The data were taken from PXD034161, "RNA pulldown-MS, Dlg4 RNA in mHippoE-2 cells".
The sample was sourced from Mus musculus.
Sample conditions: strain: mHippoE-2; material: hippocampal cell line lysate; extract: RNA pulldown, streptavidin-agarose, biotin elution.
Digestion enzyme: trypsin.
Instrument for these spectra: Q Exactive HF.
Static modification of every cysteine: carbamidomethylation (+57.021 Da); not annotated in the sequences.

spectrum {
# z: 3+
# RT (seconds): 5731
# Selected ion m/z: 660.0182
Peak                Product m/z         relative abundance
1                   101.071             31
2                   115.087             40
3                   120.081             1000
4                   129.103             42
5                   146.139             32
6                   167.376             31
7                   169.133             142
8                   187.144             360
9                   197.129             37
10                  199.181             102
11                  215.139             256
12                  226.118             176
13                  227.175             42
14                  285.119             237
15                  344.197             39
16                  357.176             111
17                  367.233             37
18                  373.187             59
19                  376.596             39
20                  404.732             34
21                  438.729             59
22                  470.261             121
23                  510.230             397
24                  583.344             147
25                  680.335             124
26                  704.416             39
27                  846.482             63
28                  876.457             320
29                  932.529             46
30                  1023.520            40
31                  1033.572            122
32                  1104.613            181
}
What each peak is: 285.12 [y2 +HE]; 510.23 [y4 +PQ]; 680.34 [y6 +GL]; 876.46 [y8 +PV]; 438.73 [y8++]; 1023.52 [y9 +F]; 227.18 [b2 +II]; 470.26 [b4 +NE]; 583.34 [b5 +L]; 199.18 [a2]; 169.13 [internal-PV-CO]; 197.13 [internal-PV]; 226.12 [internal-PQ]; 344.20 [internal-FPV]; 357.18 [internal-INE]; 367.23 [internal-PVGL]; 373.19 [internal-PQF]; 101.07 [immonium Q]; 120.08 [immonium F]
First choice: IINELPQFFPVGLPQHE
Chance of being right: 0.99
Other contenders: nothing close
Modified residues: none
Molecular formula: C94H140N22O25
Precursor mass error: -1.6 ppm
Share of listed intensity explained: 71%
Protein match: Replication protein A 14 kDa subunit (Rpa3, Q9CQ71)
Position in protein: 105-121
Measured neutral mass: 1977.033 Da
Residues whose order the peaks leave open: N3-E4, P6-F8, P10-V11, G12-L13, P14-Q15, H16-E17